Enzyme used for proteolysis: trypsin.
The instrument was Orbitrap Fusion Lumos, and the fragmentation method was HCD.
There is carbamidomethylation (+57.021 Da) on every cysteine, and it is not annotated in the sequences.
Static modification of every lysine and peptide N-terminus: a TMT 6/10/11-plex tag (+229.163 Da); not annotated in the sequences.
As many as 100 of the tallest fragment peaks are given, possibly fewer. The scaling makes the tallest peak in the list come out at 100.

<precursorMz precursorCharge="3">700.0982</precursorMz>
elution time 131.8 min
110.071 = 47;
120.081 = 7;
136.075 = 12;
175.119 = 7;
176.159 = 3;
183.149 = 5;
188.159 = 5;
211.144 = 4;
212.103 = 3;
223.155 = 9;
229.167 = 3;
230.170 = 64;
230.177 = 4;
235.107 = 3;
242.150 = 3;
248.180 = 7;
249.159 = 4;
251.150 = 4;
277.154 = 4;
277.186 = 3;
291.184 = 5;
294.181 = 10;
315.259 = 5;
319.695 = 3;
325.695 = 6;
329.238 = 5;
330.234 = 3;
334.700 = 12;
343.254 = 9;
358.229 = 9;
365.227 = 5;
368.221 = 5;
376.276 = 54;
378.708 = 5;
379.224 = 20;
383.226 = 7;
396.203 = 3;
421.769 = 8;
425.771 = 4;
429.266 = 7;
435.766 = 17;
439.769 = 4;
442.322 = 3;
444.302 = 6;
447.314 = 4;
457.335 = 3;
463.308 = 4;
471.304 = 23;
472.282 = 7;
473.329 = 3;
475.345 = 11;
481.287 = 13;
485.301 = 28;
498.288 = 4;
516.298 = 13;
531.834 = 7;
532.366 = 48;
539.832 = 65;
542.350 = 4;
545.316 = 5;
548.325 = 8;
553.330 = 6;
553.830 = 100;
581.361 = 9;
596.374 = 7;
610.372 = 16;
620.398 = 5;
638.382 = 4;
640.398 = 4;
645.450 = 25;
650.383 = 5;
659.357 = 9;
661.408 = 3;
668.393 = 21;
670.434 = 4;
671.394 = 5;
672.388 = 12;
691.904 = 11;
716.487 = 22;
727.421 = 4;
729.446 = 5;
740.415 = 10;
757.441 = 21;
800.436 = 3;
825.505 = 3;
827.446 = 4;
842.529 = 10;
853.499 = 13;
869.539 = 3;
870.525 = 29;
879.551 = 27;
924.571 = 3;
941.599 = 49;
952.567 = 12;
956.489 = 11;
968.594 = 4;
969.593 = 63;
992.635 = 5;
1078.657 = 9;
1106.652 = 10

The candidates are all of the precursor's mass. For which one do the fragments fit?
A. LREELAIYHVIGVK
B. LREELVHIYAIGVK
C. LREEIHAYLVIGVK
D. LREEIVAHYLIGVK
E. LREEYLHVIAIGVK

LREELVHIYAIGVK, choice B. Matching b and y ions: 10 for A, 19 for B, 10 for C, 12 for D and 10 for E.

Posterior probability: 99%
Annotated peaks: 553.830 is b7++ | 230.170 is cleaved tag | 969.593 is b6 | 376.276 is y1 | 941.599 is a6 | 532.366 is y3 | 110.071 is immonium H | 870.525 is b5 | 485.301 is b6++ | 879.551 is y6 | 645.450 is y4 | 716.487 is y5 | 757.441 is b4 | 379.224 is b4++ | 435.766 is b5++ | 610.372 is b8++ | 853.499 is b5-NH3 | 136.075 is immonium Y | 952.567 is b6-NH3 | 691.904 is b9++ | 475.345 is y2 | 1106.652 is b7 | 740.415 is b4-NH3 | 842.529 is a5 | 1078.657 is a7 | 343.254 is b1 | 223.155 is internal HI-CO | 545.316 is b7-NH3++ | 315.259 is a1 | 729.446 is a4 | 992.635 is y7 | 251.150 is internal HI | 727.421 is b10++ | 249.159 is internal IY-CO | 277.154 is internal IY | 242.150 is internal AIG | 457.335 is y2-H2O | 235.107 is internal YA
Likely interfering peptide: VSEGGPAEIAGLQIGDK (3+), giving 548.325 is y3 | 659.357 is b5 | 661.408 is y4 | 827.446 is b7 | 956.489 is b8